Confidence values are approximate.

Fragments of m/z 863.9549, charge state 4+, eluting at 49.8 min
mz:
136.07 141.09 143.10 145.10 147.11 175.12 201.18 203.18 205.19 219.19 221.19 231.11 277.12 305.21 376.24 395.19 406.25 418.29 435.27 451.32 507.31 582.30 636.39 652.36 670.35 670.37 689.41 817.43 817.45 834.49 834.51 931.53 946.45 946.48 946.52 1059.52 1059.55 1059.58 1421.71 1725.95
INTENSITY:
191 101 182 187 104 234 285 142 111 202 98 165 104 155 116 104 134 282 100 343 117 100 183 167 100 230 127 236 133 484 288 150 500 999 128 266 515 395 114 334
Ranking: {"(+304.21)-TTYFEIFTAGAGTGEVDVVIQDPTGQK(+304.21)": 0.90}
Mods: an iTRAQ 8-plex tag on the N-terminus and an iTRAQ 8-plex tag on K27
Chemical formula: C141[13C]14H242N36[15N]2O50
Monoisotopic mass: 3451.7972 Da
Mass error: -2.0 ppm
Share of listed intensity explained: 45%
Cleavages seen: 9 of 26
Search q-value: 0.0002
Protein match: Calponin-homology (CH) domain-containing protein (FLNA, A0ABI7VSR4)
Residues: 401-427
Neutral mass: 3451.790 Da
Annotation:
mz,ion
451.32,y1
636.39,y3
834.49,y5
406.25,b1
507.31,b2
670.37,b3
817.45,b4
946.48,b5
1059.55,b6
1059.58,y7-H2O
652.36,b3-H2O
277.12,int FE
136.07,immonium Y

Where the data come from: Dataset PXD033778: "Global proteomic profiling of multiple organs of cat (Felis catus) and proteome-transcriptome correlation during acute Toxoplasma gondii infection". The analysed material came from Felis catus. Peptides were produced with trypsin as the protease. Data acquired on TripleTOF 5600.